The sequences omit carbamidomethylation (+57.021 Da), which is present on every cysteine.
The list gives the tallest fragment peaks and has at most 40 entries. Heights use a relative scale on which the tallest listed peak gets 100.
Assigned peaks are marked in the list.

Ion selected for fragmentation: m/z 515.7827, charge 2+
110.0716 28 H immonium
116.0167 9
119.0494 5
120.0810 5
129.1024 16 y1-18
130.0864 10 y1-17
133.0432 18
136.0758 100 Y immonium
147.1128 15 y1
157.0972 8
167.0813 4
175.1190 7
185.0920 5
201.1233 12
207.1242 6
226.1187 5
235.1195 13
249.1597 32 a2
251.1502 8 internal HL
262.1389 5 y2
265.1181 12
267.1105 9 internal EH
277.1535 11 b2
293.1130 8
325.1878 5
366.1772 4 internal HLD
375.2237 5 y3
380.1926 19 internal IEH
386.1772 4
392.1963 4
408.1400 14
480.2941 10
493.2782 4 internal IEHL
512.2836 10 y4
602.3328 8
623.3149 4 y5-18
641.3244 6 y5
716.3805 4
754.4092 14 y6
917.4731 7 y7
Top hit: LYIEHLDK [0.99]
Mass error: +1.3 ppm
Share of listed intensity explained: 65%
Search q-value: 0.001
Measured neutral mass: 1029.551 Da
Order not fixed by the main ion series: none

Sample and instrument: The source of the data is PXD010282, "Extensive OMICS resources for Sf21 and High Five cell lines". Organisms in this study: Spodoptera frugiperda and Trichoplusia ni. Experimental condition: strain: Sf21; material: cells; extract: tryptic peptides, high pH reversed-phase prefractionated; method: MaxQuant Andromeda peak list, HCD FTMS. Proteins were cut into peptides with trypsin. Note that fragments of known charge are reported as if singly charged.